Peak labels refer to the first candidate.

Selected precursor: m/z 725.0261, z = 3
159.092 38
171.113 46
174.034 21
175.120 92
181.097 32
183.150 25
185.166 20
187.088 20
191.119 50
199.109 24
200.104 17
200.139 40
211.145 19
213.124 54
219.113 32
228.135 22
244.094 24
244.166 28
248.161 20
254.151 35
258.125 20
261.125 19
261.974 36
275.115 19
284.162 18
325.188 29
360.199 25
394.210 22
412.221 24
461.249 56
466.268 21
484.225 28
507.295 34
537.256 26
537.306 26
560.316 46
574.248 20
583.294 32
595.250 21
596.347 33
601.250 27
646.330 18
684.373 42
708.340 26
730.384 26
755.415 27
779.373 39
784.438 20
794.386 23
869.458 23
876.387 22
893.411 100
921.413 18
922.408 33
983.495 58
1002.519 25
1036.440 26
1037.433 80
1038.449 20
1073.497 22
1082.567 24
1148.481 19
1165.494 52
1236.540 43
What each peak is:
y2	248.161
y4	466.268
y5	537.306
y6	684.373
y7	755.415
y8	869.458
y9	983.495
y10	1082.567
b2	228.135
b5	595.250
b6	708.340
b7	779.373
b8	893.411
b8-17	876.387
b10-18	1073.497
b10-18^2+	537.256
a2	200.139
int(NPTV)	412.221
Best match: NLDDHLANPTVNNAFAFATK (confidence 0.99)
Formula: C96H145N27O31; Error: -1.6 ppm; Matched intensity: 29%; Bonds covered: 13 of 19; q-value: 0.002; Observed mass: 2172.056 Da; Specificity: one end was not made by the enzyme; Order not fixed by the main ion series: N1-L2, D3-H5, P9-T10, F17-A18, T19-K20

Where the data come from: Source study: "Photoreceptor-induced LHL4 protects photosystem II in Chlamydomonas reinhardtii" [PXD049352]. Sample source (organism): Chlamydomonas reinhardtii. Protein digestion was performed with trypsin. The experiment used Orbitrap Exploris 480 as its mass spectrometer.